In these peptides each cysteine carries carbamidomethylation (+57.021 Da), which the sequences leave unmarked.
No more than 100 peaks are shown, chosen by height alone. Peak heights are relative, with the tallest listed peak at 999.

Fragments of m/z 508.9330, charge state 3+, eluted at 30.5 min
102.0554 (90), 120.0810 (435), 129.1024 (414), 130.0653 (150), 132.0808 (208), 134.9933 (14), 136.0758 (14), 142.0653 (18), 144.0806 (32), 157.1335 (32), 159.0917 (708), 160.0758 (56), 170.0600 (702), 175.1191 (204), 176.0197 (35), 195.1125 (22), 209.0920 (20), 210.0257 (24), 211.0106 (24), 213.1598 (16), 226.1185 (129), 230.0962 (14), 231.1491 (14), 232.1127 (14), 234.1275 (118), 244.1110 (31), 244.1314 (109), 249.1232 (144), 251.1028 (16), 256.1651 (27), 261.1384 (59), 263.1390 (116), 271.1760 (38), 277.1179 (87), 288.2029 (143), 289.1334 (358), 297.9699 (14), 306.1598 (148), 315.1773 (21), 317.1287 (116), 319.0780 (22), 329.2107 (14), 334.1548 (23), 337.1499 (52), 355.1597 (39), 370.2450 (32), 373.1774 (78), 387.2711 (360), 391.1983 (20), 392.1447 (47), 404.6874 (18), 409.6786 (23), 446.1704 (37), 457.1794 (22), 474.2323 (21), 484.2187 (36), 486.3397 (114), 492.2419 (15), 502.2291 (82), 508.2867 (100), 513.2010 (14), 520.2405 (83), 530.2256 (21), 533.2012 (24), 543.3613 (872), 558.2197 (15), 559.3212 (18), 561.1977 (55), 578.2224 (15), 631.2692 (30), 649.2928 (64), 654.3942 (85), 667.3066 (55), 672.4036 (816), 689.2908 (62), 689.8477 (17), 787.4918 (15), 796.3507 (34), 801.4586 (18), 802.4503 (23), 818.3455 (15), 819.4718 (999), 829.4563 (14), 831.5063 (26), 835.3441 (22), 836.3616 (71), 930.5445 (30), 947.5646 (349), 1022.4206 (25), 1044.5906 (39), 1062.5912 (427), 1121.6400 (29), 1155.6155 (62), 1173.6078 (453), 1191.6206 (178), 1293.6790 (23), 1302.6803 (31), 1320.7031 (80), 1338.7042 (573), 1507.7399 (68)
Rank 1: WFEDKFEGVVLR
Certainty: 99%
Theoretical neutral mass: 1523.7773 Da | Error: -0.1 ppm | Intensity explained: 61% | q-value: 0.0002 | Organism: Acanthamoeba castellanii | Order not shown by the fragments: none
Fragment ions:
175.1191 y1
288.2029 y2
387.2711 y3
486.3397 y4
543.3613 y5
672.4036 y6
819.4718 y7
947.5646 y8
1062.5912 y9
1338.7042 y11
334.1548 b2
578.2224 b4
271.1760 y2-NH3
370.2450 y3-NH3
654.3942 y6-H2O
801.4586 y7-H2O
802.4503 y7-NH3
930.5445 y8-NH3
1044.5906 y9-H2O
1320.7031 y11-H2O
689.2908 b5-NH3
836.3616 b6-NH3
1022.4206 b8-NH3
306.1598 a2
213.1598 internal VL
244.1314 internal DK
249.1232 internal FE-CO
256.1651 internal GVV
277.1179 internal FE
391.1983 internal DKF
392.1447 internal FED
520.2405 internal FEDK
102.0554 imm(E)
120.0810 imm(F)
159.0917 imm(W)

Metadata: In terms of species, the sample is from Acanthamoeba castellanii str. Neff. Recorded for this sample: strain: Neff; material: purified mature cyst walls. Proteolysis: trypsin.